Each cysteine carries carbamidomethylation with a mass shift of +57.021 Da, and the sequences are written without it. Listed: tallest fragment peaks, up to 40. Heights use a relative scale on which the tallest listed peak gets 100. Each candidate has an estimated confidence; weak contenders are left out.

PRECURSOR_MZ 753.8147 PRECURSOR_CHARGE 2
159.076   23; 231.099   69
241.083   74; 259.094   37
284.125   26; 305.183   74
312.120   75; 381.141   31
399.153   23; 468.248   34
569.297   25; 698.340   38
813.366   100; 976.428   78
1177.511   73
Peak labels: 159.076 is internal-AS, 231.099 is a2, 241.083 is b2-H2O, 259.094 is b2, 305.183 is y3, 312.120 is b3-H2O, 399.153 is b4-H2O, 468.248 is y4, 569.297 is y5, 698.340 is y6, 813.366 is y7, 976.428 is y8, 1177.511 is y10
ID: EEASNYDETYGTK (0.99)
Elemental formula: C63H91N15O28; Monoisotopic mass: 1505.6158 Da; Precursor error: -0.6 ppm; Intensity explained: 93%; Bond coverage: 8 of 12; Source protein: Proteasome subunit alpha type (PSA3, B8BSH2); Location: 95-107; Neutral mass: 1505.615 Da; Order not shown by the fragments: S4-N5, G11-K13

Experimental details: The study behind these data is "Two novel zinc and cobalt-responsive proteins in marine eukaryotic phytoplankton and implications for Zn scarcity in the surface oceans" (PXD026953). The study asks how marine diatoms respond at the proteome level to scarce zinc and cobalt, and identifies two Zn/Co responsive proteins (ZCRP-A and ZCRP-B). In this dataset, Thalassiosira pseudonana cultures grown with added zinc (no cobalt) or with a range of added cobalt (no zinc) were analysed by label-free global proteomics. Sample details: organism: Thalassiosira pseudonana; strain: CCMP1335; material: whole cells; treatment: cobalt added (no zinc); time: log phase; medium: EDTA-buffered trace metal seawater medium. Enzyme used for proteolysis: trypsin. Source instrument: Q Exactive.